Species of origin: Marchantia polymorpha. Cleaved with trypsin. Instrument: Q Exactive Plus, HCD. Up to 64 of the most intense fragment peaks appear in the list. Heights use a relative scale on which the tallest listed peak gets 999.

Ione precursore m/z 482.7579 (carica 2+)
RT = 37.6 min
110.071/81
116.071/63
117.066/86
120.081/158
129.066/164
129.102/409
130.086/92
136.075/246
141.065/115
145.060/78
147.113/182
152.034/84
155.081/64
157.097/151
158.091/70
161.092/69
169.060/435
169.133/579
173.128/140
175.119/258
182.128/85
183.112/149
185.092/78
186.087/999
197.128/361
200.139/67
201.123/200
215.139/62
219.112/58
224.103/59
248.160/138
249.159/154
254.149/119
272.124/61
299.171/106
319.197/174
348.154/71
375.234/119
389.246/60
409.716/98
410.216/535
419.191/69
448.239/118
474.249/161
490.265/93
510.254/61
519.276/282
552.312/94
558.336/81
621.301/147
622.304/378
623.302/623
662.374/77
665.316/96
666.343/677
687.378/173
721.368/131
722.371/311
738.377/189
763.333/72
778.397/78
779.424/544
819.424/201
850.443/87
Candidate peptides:
  GQIFAEATK | 0.99
Molecular formula: C43H69N11O14
Monoisotopic mass: 963.5025 Da
Matched intensity: 39%
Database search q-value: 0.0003
Order not shown by the fragments: G1-Q2
Peak identities: y1+ 147.113, y2+ 248.160, y3+ 319.197, y4+ 448.239, y5+ 519.276, y6+ 666.343, y7+ 779.424, b2+ 186.087, b3+ 299.171, y1-H2O+ 129.102, y1-NH3+ 130.086, b2-NH3+ 169.060, a2+ 158.091, parent-NH3++ 474.249, int. AEA 272.124, int. FAE 348.154, int. FAEA 419.191, immonium F 120.081